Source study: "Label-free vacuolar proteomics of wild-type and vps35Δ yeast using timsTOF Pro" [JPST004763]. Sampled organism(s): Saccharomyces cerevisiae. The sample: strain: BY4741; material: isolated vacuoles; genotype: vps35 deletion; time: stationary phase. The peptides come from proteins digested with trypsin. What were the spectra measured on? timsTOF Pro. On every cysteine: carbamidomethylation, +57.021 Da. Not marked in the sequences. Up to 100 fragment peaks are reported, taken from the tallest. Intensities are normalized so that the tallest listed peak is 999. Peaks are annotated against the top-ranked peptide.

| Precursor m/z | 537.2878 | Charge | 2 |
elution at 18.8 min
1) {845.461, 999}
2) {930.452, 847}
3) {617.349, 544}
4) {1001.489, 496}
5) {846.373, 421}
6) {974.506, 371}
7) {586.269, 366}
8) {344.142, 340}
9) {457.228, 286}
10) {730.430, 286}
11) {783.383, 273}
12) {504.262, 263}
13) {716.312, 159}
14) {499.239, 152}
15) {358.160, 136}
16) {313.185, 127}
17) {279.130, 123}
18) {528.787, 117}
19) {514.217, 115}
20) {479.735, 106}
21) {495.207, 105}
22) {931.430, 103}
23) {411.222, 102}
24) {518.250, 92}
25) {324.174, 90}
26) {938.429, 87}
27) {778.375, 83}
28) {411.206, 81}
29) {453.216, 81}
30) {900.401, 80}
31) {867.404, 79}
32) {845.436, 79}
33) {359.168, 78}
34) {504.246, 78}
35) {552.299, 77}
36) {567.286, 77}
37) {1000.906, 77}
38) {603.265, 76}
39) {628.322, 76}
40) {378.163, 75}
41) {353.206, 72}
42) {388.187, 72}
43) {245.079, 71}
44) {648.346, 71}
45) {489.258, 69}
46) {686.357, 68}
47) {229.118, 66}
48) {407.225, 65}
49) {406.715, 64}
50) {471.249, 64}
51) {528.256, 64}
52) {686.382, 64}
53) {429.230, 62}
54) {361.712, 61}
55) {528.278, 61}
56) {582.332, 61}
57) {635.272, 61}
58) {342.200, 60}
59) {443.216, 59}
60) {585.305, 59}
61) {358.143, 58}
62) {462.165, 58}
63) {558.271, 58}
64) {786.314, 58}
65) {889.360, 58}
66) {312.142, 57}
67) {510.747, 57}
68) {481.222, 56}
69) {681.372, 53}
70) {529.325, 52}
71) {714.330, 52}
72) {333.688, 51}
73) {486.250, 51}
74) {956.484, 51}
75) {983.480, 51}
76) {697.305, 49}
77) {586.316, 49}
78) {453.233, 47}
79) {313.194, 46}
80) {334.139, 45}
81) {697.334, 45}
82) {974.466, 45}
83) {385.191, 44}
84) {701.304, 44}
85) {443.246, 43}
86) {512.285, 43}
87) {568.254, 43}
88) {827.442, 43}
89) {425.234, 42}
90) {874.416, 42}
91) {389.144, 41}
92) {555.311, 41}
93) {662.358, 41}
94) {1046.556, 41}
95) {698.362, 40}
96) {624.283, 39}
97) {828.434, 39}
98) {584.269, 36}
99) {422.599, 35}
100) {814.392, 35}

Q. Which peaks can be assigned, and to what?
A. {"504.262": "y4", "617.349": "y5 +L", "730.430": "y6 +L", "845.461": "y7 +D", "974.506": "y8 +E", "229.118": "b2 +VE", "344.142": "b3 +D", "457.228": "b4 +L", "814.392": "b7 +LDE", "486.250": "y4-H2O", "827.442": "y7-H2O", "828.434": "y7-NH3", "956.484": "y8-H2O", "552.299": "b5-H2O", "429.230": "a4", "528.278": "parent-H2O 2+", "528.787": "parent-NH3 2+", "342.200": "int. DLL", "358.160": "int. EDL"}

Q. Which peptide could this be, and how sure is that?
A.
  VEDLLDEIK, 0.99

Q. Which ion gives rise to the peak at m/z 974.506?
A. mz=974.506; ion=y8; description=the last 8 residues (EDLLDEIK), charge 1+